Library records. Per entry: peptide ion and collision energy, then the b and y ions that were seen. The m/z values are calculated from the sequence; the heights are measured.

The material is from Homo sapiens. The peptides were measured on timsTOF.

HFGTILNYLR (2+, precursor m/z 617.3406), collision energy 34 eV
285.135|96 b2
565.309|81 y4
669.372|42 b6
678.393|46 y5
791.477|72 y6
892.525|56 y7
949.547|100 y8
1096.615|65 y9

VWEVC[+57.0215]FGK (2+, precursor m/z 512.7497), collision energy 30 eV
286.155|37 b2
351.203|38 y3
415.198|33 b3
511.233|53 y4
514.266|19 b4
610.302|21 y5
674.297|15 b5
739.344|100 y6
878.387|35 b7
925.424|45 y7

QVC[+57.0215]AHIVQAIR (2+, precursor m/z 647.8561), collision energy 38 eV
487.299|100 y4
586.367|40 y5
596.261|64 b5
699.451|62 y6
836.510|22 y7
907.547|61 y8
1007.509|44 b9
1067.578|34 y9

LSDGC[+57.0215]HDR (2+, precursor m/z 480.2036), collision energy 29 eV
427.205|41 y3
587.235|54 y4
644.257|69 y5
759.284|86 y6
846.316|100 y7